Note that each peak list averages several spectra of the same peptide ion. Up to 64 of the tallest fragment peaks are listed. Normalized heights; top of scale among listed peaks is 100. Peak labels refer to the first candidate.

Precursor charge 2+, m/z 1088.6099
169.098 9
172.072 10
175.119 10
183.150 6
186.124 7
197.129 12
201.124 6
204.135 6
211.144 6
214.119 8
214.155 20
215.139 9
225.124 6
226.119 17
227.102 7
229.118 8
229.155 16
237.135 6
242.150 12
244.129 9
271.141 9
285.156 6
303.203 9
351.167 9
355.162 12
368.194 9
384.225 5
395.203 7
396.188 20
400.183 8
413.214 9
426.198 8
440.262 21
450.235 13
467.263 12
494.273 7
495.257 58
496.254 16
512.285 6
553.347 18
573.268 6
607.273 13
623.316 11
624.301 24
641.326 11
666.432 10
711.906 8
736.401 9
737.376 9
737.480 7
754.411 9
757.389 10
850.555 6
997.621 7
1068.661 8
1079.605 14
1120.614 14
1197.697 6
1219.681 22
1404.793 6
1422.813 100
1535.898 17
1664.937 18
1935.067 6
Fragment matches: y2 at 204.14, y3 at 303.20, y4 at 440.26, y5 at 553.35, y6 at 666.43, y8 at 850.56, y9 at 997.62, y10 at 1068.66, y11 at 1197.70, y13 at 1422.81, y13^2 at 711.91, y14 at 1535.90, y15 at 1664.94, y18 at 1935.07, b2 at 242.15, b4 at 413.21, b5 at 512.29, b6 at 641.33, b7 at 754.41, y2-H2O at 186.12, y13-H2O at 1404.79, b2-NH3 at 225.12, b4-H2O at 395.20, b4-NH3 at 396.19, b5-H2O at 494.27, b5-NH3 at 495.26, b6-H2O at 623.32, b6-NH3 at 624.30, b7-H2O at 736.40, a2 at 214.16, precursor-H2O^2 at 1079.61, int GN at 172.07, int LP-CO at 183.15, int VE-CO at 201.12, int LP at 211.14, int NV at 214.12, int PQ at 226.12, int VE at 229.12, int HV at 237.14, int GNV at 271.14, int IGN at 285.16, int PQE at 355.16, int IGNV at 384.23, int GNVE at 400.18, int PQEA at 426.20, int PQEAF at 573.27, b5-NH3+i at 496.25
Leading candidate: QIGNVELPQEAFLAILHVGK 99%
Mods: none
Explained intensity: 76%
Source protein: Elongation factor 4 (lepA, P60785)
Organism: Escherichia coli
Residues whose order the peaks leave open: Q1-I2, G3-N4, P8-Q9, L13-A14, G19-K20

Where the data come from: The origin of the sample is Escherichia coli. MS2 fragmentation method: HCD.